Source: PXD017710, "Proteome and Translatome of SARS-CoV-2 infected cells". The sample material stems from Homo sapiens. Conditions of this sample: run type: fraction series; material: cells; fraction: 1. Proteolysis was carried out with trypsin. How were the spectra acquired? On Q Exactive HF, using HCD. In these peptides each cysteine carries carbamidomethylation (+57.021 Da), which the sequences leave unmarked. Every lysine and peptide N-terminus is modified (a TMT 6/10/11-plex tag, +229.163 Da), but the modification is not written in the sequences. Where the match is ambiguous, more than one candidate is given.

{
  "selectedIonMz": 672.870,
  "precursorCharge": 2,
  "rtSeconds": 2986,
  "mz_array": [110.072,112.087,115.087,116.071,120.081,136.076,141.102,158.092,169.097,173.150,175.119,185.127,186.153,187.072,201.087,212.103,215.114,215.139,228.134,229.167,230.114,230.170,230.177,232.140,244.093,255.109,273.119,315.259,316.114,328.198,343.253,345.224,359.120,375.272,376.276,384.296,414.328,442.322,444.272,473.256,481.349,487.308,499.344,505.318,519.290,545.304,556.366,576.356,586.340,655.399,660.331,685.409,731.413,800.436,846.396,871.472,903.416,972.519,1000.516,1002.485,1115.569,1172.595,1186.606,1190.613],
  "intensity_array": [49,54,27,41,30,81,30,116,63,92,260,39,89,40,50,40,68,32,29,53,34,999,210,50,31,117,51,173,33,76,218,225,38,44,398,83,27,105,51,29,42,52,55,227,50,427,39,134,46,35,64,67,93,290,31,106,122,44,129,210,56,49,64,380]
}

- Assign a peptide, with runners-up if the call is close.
  IVGGEDAELGR - confident, 99%

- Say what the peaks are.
  intact tag = 230.170; y5 = 545.304; b6 = 800.436; y1 = 175.119; y3 = 345.224; b1 = 343.253; y10 = 1002.485; a1 = 315.259; b8 = 1000.516; y9 = 903.416; y1-17 = 158.092; b7 = 871.472; b2 = 442.322; y3-17 = 328.198; y2-17 = 215.114; b5 = 685.409; y6 = 660.331; b3 = 499.344; imm(R-17) = 112.087; y2 = 232.140; internal AE = 201.087; a8 = 972.519; internal GE = 187.072; b4 = 556.366; internal GGED = 359.120; internal EDA = 316.114; y8 = 846.396; internal GGE = 244.093; a2 = 414.328

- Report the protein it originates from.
  Testisin (PRSS21, Q9Y6M0), residues 42 to 52.

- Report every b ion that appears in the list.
  b1, b2, b3, b4, b5, b6, b7 and b8.